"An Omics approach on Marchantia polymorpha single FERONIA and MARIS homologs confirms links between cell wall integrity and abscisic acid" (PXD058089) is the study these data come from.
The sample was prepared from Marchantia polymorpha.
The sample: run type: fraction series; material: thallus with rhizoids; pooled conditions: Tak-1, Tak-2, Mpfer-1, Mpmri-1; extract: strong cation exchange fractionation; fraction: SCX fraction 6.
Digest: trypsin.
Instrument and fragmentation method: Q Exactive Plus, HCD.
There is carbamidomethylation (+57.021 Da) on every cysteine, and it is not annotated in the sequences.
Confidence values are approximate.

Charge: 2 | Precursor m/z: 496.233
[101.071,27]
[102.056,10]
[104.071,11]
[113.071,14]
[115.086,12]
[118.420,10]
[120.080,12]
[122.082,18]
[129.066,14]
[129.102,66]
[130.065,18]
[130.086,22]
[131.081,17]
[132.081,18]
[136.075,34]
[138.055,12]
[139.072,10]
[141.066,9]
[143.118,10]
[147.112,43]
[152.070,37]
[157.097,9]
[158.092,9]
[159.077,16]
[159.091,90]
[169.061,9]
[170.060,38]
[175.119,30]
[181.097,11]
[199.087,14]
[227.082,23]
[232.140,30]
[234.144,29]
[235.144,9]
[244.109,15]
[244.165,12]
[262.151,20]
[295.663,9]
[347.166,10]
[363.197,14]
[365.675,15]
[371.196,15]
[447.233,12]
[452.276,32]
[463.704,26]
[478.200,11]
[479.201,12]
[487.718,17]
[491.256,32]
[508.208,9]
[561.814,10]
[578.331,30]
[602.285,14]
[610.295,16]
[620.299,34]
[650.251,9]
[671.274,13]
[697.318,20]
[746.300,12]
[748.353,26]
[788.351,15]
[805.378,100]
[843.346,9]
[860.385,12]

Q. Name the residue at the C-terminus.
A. It is arginine (R).

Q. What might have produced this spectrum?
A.
#1 WGQEQTSR (confidence 0.99)

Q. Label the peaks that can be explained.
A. y1 +R = 175.119 | y2 +S = 262.151 | y3 +T = 363.197 | y4 +Q = 491.256 | y5 +E = 620.299 | y6 +Q = 748.353 | y7 +G = 805.378 | b2 +WG = 244.109 | y1-17 = 158.092 | y5-18 = 602.285 | y6-18^2 = 365.675 | y7-17 = 788.351 | precursor-17^2 = 487.718 | imm Q = 101.071 | imm E = 102.056 | imm W = 159.091

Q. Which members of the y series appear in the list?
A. y1, y2, y3, y4, y5, y6 and y7.

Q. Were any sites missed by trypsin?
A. The peptide contains none.